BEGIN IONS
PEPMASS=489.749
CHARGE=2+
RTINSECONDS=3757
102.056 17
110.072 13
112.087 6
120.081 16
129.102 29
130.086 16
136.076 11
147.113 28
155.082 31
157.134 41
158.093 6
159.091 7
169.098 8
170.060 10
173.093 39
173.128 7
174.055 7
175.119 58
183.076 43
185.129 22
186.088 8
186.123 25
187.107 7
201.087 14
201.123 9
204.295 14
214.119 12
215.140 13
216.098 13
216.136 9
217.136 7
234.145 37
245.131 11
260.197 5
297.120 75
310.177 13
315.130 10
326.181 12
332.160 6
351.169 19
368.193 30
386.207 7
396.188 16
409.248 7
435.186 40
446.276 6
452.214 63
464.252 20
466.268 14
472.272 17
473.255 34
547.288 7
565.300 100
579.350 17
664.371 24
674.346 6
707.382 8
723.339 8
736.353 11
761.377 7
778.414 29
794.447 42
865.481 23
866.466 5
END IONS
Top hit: EANVIW[Dioxidation]SK
P(correct): 0.90
Mods: dioxidation on W6; Elemental formula: C43H67N11O15; Intensity explained: 52%; Cleavages seen: 6 of 7; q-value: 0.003; From protein: Titin (TTN, Q8WZ42); Residues whose order the peaks leave open: E1-A2
Fragment annotation:
147.113: y1 +K
234.145: y2 +S
452.214: y3 +W[Dioxidation]
565.300: y4 +I
664.371: y5 +V
778.414: y6 +N
201.087: b2 +EA
315.130: b3 +N
129.102: y1-H2O
130.086: y1-NH3
216.136: y2-H2O
435.186: y3-NH3
547.288: y4-H2O
761.377: y6-NH3
183.076: b2-H2O
297.120: b3-H2O
396.188: b4-H2O
102.056: a1
173.093: a2
158.093: internal-AN-CO
186.088: internal-AN
186.123: internal-NV-CO
214.119: internal-NV
332.160: internal-IW[Dioxidation]
159.091: immonium W

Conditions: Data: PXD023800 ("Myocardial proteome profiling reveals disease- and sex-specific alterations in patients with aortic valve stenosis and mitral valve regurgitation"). Species: Homo sapiens. Recorded for this sample: run type: pooled QC; method: Q Exactive HF-X, label-free data-dependent acquisition, unfractionated. The enzyme used for digestion was trypsin. The peptide ions were fragmented by HCD.